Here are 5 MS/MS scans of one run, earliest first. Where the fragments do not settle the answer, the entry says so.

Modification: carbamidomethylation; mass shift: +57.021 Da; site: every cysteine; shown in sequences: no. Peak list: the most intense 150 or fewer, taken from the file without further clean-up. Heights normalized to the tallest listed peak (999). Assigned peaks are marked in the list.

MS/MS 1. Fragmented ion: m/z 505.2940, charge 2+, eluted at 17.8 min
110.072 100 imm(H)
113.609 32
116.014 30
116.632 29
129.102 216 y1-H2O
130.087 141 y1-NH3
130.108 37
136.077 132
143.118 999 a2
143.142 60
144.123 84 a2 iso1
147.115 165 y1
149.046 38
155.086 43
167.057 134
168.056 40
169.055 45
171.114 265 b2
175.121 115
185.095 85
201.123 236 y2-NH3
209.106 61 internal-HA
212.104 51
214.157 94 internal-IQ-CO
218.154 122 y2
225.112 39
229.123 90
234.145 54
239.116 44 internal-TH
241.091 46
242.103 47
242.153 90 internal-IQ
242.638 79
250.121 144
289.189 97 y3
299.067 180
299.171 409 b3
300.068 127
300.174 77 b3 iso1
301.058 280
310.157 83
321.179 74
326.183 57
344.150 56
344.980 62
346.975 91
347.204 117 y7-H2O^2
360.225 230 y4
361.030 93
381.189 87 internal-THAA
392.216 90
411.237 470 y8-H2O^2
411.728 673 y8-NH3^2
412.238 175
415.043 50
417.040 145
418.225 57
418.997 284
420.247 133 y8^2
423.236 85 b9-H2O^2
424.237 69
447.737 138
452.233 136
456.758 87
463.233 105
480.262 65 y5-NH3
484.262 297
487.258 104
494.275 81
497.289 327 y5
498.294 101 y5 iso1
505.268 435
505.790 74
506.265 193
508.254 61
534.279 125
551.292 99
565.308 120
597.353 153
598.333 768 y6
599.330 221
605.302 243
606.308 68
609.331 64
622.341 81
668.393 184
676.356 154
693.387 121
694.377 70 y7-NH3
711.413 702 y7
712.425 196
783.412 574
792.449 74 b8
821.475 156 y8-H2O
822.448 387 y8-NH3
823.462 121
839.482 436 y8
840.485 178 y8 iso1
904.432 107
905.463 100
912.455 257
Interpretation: GIQITHAAAK
Probability correct: 0.99
Lower-ranked matches: none
Order taken from the database: G1-I2
Apparently also in the isolation window: VEDALHATR, 2+, precursor 506.27. Ions: 175.12 y1, 344.15 b3, 597.35 y5, 668.39 y6, 783.41 y7, 912.46 y8

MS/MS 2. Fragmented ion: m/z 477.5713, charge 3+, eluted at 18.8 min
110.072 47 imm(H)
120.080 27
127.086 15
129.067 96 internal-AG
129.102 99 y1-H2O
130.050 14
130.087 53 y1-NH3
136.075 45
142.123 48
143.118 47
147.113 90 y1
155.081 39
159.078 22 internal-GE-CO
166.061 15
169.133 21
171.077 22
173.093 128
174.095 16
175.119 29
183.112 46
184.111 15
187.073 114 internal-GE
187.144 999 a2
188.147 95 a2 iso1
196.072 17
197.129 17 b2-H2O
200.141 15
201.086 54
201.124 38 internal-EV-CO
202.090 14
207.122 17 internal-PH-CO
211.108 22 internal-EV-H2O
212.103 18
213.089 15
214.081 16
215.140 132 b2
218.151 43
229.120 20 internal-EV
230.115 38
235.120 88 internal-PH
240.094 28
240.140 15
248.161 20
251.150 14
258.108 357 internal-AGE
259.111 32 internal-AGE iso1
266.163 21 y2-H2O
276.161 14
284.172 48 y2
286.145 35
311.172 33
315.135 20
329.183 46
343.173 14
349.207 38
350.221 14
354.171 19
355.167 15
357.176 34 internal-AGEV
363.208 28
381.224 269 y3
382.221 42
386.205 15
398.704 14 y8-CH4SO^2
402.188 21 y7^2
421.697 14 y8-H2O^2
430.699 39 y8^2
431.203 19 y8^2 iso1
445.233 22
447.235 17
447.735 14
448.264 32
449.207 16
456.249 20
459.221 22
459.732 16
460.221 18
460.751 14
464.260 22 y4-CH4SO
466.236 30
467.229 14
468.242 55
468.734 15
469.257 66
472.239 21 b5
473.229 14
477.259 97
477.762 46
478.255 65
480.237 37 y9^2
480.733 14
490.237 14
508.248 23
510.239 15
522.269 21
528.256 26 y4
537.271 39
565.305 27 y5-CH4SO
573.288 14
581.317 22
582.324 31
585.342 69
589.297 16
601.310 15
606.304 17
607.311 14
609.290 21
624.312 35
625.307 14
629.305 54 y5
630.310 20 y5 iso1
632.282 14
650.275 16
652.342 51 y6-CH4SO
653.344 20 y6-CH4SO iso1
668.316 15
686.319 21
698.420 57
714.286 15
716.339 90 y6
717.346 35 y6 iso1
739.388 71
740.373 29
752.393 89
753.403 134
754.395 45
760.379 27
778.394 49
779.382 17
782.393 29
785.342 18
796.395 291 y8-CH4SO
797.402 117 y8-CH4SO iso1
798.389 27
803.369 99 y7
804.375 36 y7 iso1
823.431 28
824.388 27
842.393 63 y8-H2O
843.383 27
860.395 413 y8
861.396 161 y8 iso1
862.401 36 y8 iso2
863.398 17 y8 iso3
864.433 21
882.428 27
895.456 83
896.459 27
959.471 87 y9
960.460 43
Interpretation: TIAGEVGSSTM[Oxidation]PHK
Probability correct: 0.99
Lower-ranked matches: none
Order taken from the database: T1-I2, A3-E5

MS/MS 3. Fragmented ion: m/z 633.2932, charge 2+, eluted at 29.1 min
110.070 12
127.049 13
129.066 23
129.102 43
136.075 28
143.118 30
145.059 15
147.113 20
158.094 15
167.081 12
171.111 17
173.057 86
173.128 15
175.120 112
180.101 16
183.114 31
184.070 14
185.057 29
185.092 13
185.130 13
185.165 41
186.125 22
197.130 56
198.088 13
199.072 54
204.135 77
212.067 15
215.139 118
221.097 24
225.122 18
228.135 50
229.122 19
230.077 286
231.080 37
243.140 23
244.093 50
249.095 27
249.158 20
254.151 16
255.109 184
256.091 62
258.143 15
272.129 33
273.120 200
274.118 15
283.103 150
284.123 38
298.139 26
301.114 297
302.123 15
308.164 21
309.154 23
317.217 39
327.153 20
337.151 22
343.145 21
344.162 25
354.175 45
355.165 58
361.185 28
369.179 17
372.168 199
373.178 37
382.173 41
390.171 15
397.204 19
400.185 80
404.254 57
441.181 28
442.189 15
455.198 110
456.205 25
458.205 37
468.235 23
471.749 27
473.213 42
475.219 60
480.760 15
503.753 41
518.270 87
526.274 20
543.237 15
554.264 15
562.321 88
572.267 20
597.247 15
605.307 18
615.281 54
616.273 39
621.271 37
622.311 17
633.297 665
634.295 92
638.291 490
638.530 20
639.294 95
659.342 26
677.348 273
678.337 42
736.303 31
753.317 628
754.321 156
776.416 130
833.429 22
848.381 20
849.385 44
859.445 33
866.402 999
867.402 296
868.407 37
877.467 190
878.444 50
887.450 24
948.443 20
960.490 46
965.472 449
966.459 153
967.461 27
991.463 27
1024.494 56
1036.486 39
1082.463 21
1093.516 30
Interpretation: no peptide assigned

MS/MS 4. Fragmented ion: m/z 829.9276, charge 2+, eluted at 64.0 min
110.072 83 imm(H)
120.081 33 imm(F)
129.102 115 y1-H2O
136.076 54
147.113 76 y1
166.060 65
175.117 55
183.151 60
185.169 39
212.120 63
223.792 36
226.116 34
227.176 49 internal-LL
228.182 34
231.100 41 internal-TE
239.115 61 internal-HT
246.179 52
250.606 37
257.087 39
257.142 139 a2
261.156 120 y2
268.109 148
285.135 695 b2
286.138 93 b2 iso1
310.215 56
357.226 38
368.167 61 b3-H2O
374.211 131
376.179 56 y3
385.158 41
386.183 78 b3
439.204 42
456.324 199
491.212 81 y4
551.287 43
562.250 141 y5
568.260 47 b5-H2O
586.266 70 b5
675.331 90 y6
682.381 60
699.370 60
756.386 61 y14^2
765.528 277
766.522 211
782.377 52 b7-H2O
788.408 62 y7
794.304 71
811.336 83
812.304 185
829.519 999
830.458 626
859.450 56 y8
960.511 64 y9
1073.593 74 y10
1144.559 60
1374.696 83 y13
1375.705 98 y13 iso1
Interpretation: FHTEALTALLADDNK
Probability correct: 0.99
Lower-ranked matches: none
Order taken from the database: E4-A5

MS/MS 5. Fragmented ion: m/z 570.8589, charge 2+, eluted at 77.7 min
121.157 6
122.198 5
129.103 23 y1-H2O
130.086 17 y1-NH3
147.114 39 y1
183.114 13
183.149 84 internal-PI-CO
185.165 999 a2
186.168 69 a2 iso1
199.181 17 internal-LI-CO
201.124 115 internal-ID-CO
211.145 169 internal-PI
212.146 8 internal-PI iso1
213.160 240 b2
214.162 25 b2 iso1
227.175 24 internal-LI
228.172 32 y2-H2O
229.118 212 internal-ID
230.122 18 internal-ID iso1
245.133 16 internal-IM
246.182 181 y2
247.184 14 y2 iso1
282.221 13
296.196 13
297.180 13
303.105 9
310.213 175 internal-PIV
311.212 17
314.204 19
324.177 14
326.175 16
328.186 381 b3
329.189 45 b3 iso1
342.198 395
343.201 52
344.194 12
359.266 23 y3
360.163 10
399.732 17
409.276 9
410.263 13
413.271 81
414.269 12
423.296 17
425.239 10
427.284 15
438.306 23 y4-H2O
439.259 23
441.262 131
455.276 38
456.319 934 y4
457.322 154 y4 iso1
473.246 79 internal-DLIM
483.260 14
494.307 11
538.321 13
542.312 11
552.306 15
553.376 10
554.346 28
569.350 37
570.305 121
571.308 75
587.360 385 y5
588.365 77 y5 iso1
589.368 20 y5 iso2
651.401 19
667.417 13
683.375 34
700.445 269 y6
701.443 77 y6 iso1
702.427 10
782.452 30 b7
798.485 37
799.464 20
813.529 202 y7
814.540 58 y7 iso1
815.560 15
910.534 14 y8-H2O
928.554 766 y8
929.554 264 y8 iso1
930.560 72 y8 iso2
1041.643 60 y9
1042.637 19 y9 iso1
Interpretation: VIDLIMPIVK
Probability correct: 0.99
Lower-ranked matches: none
Order taken from the database: none

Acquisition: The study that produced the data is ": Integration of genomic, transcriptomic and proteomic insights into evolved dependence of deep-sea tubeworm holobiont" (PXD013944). Metaproteomic profiling of the symbiont-bearing trophosome of a methane-seep tubeworm, integrated with symbiont genome and holobiont transcriptome data, to study host-symbiont interdependence. Trophosome tissue from three individuals served as replicates; there are no experimental treatment groups. Experimental condition: organism: Paraescarpia echinospica with endosymbiont; material: trophosome; setting: deep-sea cold seep. Cleavage enzyme: trypsin. Spectra from LTQ Orbitrap.